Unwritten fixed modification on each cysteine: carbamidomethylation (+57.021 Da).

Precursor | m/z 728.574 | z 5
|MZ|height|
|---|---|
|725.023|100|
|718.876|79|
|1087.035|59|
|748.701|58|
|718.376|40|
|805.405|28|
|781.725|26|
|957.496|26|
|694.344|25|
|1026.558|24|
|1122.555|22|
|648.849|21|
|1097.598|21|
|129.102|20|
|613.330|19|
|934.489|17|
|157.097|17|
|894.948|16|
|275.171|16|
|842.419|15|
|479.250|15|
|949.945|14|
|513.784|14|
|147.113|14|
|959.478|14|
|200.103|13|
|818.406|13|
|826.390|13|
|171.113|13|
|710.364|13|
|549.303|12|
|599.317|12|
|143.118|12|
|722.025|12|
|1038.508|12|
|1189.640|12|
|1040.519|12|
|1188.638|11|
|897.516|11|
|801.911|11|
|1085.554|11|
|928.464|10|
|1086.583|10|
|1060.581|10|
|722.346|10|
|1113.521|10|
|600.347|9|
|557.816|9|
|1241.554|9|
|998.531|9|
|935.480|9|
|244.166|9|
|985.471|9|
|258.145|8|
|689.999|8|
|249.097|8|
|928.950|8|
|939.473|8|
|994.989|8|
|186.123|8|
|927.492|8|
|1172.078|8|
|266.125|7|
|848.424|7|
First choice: VGSSLRPSLEAQAVAPSAEWSKPPRSSSSAVEDQK (confidence 0.99)
Bonds covered: 17 of 34 | Source protein: Protein bassoon (Bsn, O88737) | Residues: 740-774
Peak labels:
147.113 → y1
275.171 → y2
694.344 → y13^2
801.911 → y15^2
894.948 → y16^2
959.478 → y17^2
994.989 → y18^2
1038.508 → y19^2
1087.035 → y20^2
725.023 → y20^3
1122.555 → y21^2
748.701 → y21^3
1172.078 → y22^2
781.725 → y22^3
805.405 → y23^3
157.097 → b2
600.347 → b6
897.516 → b9
1026.558 → b10
513.784 → b10^2
1097.598 → b11
549.303 → b11^2
613.330 → b12^2
648.849 → b13^2
258.145 → y2-NH3
129.102 → a2
143.118 → internal AV-CO
171.113 → internal AV
200.103 → internal AQ

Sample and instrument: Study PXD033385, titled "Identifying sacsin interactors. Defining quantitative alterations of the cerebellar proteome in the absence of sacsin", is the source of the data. Species in the dataset: Homo sapiens and Mus musculus. Sample conditions: strain: C57BL/6; material: cerebellum; genotype: wild type; extract: whole tissue lysate (8 M urea); method: Orbitrap Exploris 480. Enzyme: trypsin. The peptide ions were fragmented by HCD.